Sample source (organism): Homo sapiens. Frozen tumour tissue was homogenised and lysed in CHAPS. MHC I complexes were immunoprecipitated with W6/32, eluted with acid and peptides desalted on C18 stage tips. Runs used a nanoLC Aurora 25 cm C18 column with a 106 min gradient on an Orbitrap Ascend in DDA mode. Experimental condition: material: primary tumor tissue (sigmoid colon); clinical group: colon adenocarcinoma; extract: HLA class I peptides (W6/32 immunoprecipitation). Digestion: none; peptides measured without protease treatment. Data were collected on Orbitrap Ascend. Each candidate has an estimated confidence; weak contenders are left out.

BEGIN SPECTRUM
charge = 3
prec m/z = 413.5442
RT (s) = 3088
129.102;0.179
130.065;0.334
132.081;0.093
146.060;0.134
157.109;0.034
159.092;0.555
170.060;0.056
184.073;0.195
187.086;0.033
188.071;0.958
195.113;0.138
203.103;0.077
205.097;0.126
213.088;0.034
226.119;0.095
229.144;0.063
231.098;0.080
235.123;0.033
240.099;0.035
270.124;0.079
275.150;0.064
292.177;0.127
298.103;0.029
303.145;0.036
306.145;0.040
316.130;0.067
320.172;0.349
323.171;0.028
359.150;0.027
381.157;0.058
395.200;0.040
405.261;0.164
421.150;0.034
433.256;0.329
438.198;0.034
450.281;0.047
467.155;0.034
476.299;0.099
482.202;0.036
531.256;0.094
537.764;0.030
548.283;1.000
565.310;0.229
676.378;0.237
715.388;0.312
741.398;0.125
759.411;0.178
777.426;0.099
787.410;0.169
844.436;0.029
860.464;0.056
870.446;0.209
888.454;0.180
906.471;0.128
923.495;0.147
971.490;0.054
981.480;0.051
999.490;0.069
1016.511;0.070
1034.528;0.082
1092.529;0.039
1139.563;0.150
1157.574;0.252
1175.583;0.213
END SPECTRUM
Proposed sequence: RYLDKTEQW (0.99)
Calculated mass: 1237.6091 Da | Matched intensity: 44% | Backbone bonds with an ion: 7 of 8 | Measured neutral mass: 1237.611 Da
Peak labels:
205.10 y1
320.17 b2
433.26 b3
548.28 b4
676.38 b5
777.43 b6
906.47 b7
1034.53 b8
187.09 y1-H2O
316.13 y2-NH3
303.15 b2-NH3
531.26 b4-NH3
759.41 b6-H2O
888.45 b7-H2O
1016.51 b8-H2O
292.18 a2
405.26 a3
203.10 internal TE-CO
213.09 internal TE-H2O
231.10 internal TE
159.09 W immonium